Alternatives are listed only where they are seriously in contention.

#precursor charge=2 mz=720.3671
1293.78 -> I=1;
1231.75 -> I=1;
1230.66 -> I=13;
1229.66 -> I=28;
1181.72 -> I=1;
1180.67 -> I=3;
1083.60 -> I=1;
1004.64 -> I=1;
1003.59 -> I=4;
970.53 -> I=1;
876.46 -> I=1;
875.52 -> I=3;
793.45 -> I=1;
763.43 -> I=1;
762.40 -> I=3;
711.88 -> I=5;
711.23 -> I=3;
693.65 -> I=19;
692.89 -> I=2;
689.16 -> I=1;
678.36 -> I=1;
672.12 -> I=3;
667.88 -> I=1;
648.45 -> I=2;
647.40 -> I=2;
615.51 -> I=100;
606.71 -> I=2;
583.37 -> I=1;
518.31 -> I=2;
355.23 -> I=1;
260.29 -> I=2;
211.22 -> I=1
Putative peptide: PLPEQLDEEEIK - 0.99
PTMs: none; Molecular formula: C63H102N14O24; Calculated mass: 1438.7191 Da; Error: +0.4 ppm; Source protein: Bifunctional protein FolD (folD, A0AAC9QSF5); Location: 99-110; Species: Eubacterium limosum
Peak assignments: 260.29 y2 | 518.31 y4 | 647.40 y5 | 762.40 y6 | 875.52 y7 | 1003.59 y8 | 1229.66 y10 | 615.51 y10^2 | 672.12 y11^2 | 211.22 b2 | 793.45 b7 | 1180.67 b10 | 763.43 y6 13C | 876.46 y7 13C | 1004.64 y8 13C | 1181.72 b10 13C | 1230.66 y10 13C

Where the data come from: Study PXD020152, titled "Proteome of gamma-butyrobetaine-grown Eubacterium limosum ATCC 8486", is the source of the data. Derived from Eubacterium limosum. The sample: strain: ATCC 8486; genome: CP019962.1; material: cells; treatment: gamma-butyrobetaine as growth substrate; dose: 50 mM; medium: defined anaerobic low salt medium. Protease used: trypsin. Acquired on Orbitrap Fusion. The fragment scans are low resolution (about ±0.5 m/z).